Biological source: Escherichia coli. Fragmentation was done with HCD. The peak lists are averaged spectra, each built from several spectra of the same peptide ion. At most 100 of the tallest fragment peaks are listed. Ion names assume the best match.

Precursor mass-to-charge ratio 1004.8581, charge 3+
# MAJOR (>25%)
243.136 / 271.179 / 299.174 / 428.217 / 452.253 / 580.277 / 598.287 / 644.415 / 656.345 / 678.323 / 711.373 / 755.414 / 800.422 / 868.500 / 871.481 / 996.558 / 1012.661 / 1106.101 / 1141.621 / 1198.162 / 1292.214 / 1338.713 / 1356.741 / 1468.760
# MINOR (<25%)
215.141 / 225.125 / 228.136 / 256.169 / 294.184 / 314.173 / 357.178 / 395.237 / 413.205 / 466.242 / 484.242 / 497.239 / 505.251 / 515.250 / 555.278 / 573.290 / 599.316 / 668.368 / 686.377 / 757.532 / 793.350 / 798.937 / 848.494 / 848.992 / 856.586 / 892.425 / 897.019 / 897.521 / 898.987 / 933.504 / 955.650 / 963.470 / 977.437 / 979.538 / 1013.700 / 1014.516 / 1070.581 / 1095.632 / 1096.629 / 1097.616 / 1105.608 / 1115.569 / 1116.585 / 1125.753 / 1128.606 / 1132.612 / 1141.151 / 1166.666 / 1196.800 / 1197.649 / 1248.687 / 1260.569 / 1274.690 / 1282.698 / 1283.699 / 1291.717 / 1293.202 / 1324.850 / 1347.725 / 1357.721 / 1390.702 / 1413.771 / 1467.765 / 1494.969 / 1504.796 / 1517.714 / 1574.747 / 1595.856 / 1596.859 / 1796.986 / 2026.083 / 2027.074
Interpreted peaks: 294.184: y2 +FK, 395.237: y3 +T, 452.253: y4 +G, 599.316: y5 +F, 656.345: y6 +G, 755.414: y7 +V, 868.500: y8 +L, 996.558: y9 +Q, 1095.632: y10 +V, 1166.666: y11 +A, 1338.713: y13 +GD, 1467.765: y14 +E, 1595.856: y15 +K, 2026.083: y19, 1105.608: y21^2 +AI, 1197.649: y23^2 +LA, 1291.717: y25^2 +ST, 979.538: y9-NH3, 1132.612: y22-NH3^2, 1282.698: y25-H2O^2, 1347.725: y26-NH3^2, 1070.581: b11-H2O, 256.169: int. LAA, 299.174: int. AVQ, 314.173: int. ALE, 1096.629: y10 13C, 1097.616: y10 13C2, 1468.760: y14 13C, 1596.859: y15 13C, 2027.074: y19 13C
Hits: {"(+45.99)-AALESTLAAITESLKEGDAVQLVGFGTFK": "99%"}
PTMs: methylthio (MMTS) blocking on the N-terminus
Matched intensity: 34%
Backbone bonds with an ion: 17 of 28
Protein's organism: Escherichia coli
Order not shown by the fragments: A1-E4, S5-T6, L7-A8, A9-I10, T11-L14, G17-D18, F28-K29